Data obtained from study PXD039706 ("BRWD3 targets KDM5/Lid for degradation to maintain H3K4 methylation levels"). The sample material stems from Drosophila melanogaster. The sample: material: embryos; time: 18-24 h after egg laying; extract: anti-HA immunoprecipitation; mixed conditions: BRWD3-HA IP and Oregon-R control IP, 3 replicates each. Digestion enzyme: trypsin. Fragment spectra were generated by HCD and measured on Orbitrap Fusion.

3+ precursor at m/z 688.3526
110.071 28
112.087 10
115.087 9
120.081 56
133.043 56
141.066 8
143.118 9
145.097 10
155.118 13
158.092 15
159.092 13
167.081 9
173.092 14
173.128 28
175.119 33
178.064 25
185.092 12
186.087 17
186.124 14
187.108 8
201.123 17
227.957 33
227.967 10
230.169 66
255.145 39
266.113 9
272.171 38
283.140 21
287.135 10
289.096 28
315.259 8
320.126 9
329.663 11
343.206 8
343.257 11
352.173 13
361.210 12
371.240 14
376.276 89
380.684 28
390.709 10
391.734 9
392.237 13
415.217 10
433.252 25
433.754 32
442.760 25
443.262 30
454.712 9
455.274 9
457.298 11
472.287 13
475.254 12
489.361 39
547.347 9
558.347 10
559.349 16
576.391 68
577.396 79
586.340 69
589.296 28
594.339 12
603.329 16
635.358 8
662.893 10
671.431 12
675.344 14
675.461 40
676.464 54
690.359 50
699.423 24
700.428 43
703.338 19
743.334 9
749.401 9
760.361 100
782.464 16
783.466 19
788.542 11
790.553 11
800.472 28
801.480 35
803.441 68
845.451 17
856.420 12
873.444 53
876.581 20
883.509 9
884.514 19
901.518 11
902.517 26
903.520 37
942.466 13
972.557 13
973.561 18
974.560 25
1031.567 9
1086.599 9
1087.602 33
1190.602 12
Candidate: [TMT6plex]-MNNNGLC[Carbamidomethyl]QVISMTVPR [confident]
Modified residues: a TMT 6/10/11-plex tag on the N-terminus and carbamidomethylation on C7; Mass error: +1.7 ppm; Explained intensity: 32%; Bonds covered: 14 of 15; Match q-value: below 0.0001; Neutral mass: 2062.036 Da; Stretches of unproven order: C7-Q8
Matched peaks: R-17 immonium = 112.087, C(cam) immonium = 133.043, y_1-17 = 158.092, y_1 = 175.119, y_3^2 = 186.124, intact tag = 230.169, y_2-17 = 255.145, y_2 = 272.171, internal-SMT = 320.126, b_1 = 361.210, y_3 = 371.240, y_4 = 472.287, b_2 = 475.254, b_3 = 589.296, y_5 = 603.329, a_4 = 675.344, y_6 = 690.359, b_4 = 703.338, b_5-17 = 743.334, b_5 = 760.361, y_7 = 803.441, a_6 = 845.451, b_6-17 = 856.420, b_6 = 873.444, y_8 = 902.517, y_10 = 1190.602